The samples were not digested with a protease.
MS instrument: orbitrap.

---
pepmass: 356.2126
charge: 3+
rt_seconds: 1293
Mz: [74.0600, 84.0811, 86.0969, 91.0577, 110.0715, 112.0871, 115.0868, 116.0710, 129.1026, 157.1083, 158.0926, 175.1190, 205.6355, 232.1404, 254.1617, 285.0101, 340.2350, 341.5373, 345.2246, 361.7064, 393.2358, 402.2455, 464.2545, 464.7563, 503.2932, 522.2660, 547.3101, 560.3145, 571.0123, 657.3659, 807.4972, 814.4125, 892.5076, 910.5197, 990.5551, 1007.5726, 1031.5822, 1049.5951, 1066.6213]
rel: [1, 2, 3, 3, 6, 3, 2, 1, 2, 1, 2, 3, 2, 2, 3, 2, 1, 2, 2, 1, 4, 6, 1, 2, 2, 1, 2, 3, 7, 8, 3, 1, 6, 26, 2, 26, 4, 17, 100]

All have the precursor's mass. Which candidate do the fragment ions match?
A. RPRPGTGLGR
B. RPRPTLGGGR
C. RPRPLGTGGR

Answer: A (RPRPGTGLGR).

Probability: 0.99
Peak assignments:
  74.0600 immonium T
  86.0969 immonium L/I
  112.0871 immonium R-NH3
  157.1083 y1-H2O
  158.0926 y1-NH3
  175.1190 y1
  205.6355 b3²⁺
  232.1404 y2
  254.1617 b2
  345.2246 y3
  361.7064 b7²⁺
  393.2358 b3-NH3
  402.2455 y4
  503.2932 y5
  547.3101 b5-NH3
  560.3145 y6
  657.3659 y7
  892.5076 b9
  910.5197 y9
  1066.6213 parent